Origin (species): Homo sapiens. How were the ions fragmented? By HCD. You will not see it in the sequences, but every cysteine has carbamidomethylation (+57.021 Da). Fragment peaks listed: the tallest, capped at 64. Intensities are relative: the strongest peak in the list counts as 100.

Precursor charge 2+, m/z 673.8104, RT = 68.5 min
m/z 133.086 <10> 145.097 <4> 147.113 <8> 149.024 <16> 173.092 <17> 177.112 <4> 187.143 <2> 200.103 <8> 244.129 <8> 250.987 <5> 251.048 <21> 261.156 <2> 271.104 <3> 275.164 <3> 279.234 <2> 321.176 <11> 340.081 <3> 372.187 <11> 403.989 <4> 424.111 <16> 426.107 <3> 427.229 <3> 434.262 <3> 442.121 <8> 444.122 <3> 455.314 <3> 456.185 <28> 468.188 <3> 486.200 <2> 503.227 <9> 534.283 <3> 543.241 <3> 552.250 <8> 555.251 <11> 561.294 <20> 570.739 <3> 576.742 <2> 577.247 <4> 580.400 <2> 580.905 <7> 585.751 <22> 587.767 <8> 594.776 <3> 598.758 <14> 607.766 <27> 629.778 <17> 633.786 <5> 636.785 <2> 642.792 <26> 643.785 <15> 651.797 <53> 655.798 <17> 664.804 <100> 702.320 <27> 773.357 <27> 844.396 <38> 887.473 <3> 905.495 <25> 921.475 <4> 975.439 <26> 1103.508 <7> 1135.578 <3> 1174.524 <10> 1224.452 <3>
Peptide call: TAAQMAAFVGQHD
Conf.: 99%
Modified residues: none; Explained intensity: 46%; Source protein: Ankyrin repeat and MYND domain-containing protein 2 (ANKMY2, Q8IV38); Residues: 115-127; Neutral mass: 1345.606 Da; Residues whose order the peaks leave open: T1-A2, G10-Q11, H12-D13
Ion assignments: 145.097 a2 | 173.092 b2 | 200.103 int(AQ) | 244.129 b3 | 271.104 y2 | 372.187 b4 | 456.185 y4 | 486.200 b5-NH3 | 503.227 b5 | 543.241 y10-H2O++ | 552.250 y10++ | 555.251 y5 | 587.767 y11++ | 664.804 precursor-H2O++ | 702.320 y6 | 773.357 y7 | 844.396 y8 | 975.439 y9 | 1174.524 y11